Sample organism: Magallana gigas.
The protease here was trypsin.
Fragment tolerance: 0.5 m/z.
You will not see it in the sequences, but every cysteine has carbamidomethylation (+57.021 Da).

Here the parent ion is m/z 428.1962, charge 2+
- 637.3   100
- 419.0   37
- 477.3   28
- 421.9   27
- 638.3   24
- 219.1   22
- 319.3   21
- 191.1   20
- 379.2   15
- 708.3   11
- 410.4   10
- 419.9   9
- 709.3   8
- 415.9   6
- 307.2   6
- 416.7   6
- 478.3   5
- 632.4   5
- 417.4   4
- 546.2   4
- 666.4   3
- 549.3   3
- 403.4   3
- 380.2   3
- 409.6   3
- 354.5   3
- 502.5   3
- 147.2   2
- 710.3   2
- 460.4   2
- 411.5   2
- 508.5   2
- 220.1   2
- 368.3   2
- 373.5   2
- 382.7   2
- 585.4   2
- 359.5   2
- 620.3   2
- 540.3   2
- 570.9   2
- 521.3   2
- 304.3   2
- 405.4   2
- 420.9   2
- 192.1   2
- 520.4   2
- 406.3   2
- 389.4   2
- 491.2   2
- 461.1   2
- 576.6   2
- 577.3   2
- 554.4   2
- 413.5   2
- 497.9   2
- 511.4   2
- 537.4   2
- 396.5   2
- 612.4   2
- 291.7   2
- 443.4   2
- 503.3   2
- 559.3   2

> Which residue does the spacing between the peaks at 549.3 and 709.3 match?
Difference 160.0, in line with cysteine (C) with carbamidomethylation (residue mass 160.0).

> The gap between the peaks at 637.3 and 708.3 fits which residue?
The spacing comes out at 71.0. That corresponds to alanine (A), residue mass 71.0.

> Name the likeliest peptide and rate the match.
FACGICK (99%)

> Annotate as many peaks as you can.
y5 637.3 | p-H2O^2+ 419.0 | y4 477.3 | y5 13C 638.3 | b2 219.1 | y5^2+ 319.3 | a2 191.1 | b3 379.2 | y6 708.3 | b6 709.3 | y2 307.2 | y4 13C 478.3 | b5 549.3 | b3 13C 380.2 | y1 147.2 | b6 13C 710.3 | y5-NH3 620.3

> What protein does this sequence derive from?
Receptor protein-tyrosine kinase (A0A8W8M852), residues 1070 to 1076 (not unique: other genes encoding it, 2).

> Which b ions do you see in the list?
b2, b3, b5 and b6.

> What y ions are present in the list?
y1, y2, y4, y5 and y6.

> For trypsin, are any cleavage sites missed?
No, none.